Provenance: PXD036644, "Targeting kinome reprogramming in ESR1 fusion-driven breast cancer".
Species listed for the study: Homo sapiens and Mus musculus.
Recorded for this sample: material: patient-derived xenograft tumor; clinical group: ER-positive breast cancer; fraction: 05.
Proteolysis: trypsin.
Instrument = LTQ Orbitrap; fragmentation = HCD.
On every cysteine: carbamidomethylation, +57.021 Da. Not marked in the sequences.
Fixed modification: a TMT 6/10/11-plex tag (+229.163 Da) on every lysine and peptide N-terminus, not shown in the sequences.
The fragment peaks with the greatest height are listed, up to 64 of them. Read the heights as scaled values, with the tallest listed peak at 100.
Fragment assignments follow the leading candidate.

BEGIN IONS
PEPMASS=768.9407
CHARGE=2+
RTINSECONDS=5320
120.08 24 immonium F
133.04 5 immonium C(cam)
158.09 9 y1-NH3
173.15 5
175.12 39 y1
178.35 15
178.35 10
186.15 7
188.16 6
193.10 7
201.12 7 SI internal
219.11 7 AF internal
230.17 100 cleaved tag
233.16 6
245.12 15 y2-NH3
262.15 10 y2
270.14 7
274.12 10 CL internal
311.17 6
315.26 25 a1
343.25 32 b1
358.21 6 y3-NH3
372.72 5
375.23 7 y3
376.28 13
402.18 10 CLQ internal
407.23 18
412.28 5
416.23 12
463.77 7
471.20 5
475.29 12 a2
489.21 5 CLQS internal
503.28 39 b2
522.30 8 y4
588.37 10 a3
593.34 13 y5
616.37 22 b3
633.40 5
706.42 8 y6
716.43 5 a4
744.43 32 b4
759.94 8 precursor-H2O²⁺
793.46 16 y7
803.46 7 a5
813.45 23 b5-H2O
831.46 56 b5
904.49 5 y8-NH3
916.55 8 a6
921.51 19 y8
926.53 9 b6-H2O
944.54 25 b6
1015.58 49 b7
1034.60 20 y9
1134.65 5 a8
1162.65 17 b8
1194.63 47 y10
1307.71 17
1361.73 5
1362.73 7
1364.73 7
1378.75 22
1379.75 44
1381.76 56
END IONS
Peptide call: LCLQSIAFISR - confident, 99%
PTMs: only the fixed ones
Formula: C66[13C]4H118N17[15N]O18S
Precursor error: -1.8 ppm
Explained intensity: 72%
Backbone bonds with an ion: 10 of 10
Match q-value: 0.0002
Neutral mass: 1535.867 Da
Stretches of unproven order: none